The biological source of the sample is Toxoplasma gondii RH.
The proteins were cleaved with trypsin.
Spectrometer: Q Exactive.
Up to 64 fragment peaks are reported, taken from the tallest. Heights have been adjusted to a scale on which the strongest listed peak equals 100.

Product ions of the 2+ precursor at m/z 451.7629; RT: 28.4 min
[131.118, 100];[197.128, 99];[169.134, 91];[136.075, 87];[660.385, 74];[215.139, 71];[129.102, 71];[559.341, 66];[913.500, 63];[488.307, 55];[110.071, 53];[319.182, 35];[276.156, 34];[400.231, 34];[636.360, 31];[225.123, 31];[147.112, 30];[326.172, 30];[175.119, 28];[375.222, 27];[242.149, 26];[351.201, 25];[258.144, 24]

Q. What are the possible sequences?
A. ELTALVEK
Conf.: 0.99

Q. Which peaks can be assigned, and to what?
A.
| m/z | ion |
|---|---|
| 129.10 | y(1)-H2O |
| 147.11 | y(1) |
| 215.14 | a(2) |
| 225.12 | b(2)-H2O |
| 258.14 | y(2)-H2O |
| 276.16 | y(2) |
| 326.17 | b(3)-H2O |
| 375.22 | y(3) |
| 488.31 | y(4) |
| 559.34 | y(5) |
| 660.39 | y(6) |